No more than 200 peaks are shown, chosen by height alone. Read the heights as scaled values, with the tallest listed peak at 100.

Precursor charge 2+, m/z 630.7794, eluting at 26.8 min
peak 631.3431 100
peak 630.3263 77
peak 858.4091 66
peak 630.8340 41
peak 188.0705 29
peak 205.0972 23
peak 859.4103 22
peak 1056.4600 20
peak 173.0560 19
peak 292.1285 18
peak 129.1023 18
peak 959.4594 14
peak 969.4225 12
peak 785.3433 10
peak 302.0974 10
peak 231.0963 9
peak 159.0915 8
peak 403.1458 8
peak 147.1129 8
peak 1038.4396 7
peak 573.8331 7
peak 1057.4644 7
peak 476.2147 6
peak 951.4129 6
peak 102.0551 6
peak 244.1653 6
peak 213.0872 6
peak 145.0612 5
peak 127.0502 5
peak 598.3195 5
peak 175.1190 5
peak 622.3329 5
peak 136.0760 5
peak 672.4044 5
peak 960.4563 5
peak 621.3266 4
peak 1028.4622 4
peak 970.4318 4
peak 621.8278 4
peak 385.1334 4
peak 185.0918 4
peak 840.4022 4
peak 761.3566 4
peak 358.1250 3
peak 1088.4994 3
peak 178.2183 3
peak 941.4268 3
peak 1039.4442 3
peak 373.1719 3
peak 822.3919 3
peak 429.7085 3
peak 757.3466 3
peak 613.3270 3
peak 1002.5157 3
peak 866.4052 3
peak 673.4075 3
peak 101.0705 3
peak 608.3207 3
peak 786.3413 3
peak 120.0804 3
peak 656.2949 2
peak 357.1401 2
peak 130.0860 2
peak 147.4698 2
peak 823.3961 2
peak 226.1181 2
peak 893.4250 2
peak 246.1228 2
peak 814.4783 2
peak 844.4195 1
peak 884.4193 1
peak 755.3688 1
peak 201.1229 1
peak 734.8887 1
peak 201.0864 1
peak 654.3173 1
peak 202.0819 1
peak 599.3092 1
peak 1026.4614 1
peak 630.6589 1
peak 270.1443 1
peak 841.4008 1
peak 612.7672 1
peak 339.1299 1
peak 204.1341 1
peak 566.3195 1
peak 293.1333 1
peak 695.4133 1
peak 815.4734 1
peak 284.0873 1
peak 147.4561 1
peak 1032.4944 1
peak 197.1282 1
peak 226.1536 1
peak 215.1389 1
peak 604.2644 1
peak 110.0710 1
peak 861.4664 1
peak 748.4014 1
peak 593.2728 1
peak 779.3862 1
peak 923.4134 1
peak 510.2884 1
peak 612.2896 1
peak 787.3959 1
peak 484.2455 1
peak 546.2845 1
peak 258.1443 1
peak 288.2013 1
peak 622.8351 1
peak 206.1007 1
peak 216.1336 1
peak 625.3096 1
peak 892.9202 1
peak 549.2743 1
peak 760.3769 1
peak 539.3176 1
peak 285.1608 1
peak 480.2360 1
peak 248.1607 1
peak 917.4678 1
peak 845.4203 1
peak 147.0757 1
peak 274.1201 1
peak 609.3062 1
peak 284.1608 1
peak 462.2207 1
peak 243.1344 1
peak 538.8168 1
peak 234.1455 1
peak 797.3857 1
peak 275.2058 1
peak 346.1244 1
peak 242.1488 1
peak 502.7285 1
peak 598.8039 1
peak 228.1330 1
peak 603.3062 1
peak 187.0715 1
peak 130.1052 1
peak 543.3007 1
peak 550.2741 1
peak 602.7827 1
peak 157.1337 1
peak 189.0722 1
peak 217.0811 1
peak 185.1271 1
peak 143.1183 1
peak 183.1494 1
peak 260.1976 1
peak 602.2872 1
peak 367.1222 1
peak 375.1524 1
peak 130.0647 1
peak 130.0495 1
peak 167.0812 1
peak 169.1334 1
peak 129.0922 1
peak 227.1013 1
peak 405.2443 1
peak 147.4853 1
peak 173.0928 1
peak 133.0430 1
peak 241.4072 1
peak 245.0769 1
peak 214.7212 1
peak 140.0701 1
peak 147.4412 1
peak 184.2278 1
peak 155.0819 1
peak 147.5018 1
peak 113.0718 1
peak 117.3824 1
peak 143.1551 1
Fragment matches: 205.0972 y1+ +W, 292.1285 y2+ +S, 476.2147 y4+ +PS, 761.3566 y6+ +RE, 858.4091 y7+ +P, 429.7085 y7++, 959.4594 y8+ +T, 480.2360 y8++, 1088.4994 y9+ +E, 173.0560 b2+ +GD, 302.0974 b3+ +E, 403.1458 b4+ +T, 656.2949 b6+ +PR, 785.3433 b7+ +E, 969.4225 b9+ +PS, 1056.4600 b10+ +S, 274.1201 y2-H2O+, 840.4022 y7-H2O+, 284.0873 b3-H2O+, 385.1334 b4-H2O+, 951.4129 b9-H2O+, 1038.4396 b10-H2O+, 145.0612 a2+, 375.1524 a4+, 757.3466 a7+, 941.4268 a9+, 1028.4622 a10+, 167.0812 PS-H2O internal, 185.0918 PS internal, 213.0872 ET-H2O internal, 217.0811 DE-CO internal, 227.1013 EP internal, 231.0963 ET internal, 245.0769 DE internal, 346.1244 DET internal, 484.2455 ETPR internal, 654.3173 PREPSS internal, 102.0551 imm(E), 159.0915 imm(W), 206.1007 y1+ isotope, 293.1333 y2+ isotope, 786.3413 b7+ isotope, 841.4008 y7-H2O+ isotope, 859.4103 y7+ isotope, 960.4563 y8+ isotope, 970.4318 b9+ isotope, 1039.4442 b10-H2O+ isotope, 1057.4644 b10+ isotope
Interpretation: GDETPREPSSW (very high)
PTMs: none
Molecular formula: C53H77N15O21
Calculated monoisotopic mass: 1259.5418 Da
Precursor error: +1.9 ppm
Bonds covered: 8 of 10
Precursor neutral mass: 1259.544 Da
Specificity: one end was not made by the enzyme

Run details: Synthetic tryptic peptides representing human proteins were made in pools of about 1,000 peptides and measured by LC-MS/MS. Runs differ by peptide pool and by fragmentation method (HCD, CID, ETD, EThCD), to build a spectral library for deep-learning spectrum prediction. Sample conditions: run type: standard; material: synthetic tryptic peptide pool. Instrument: Orbitrap Fusion ETD (fragmentation by HCD). No biological sample was used; the peptides were synthesised.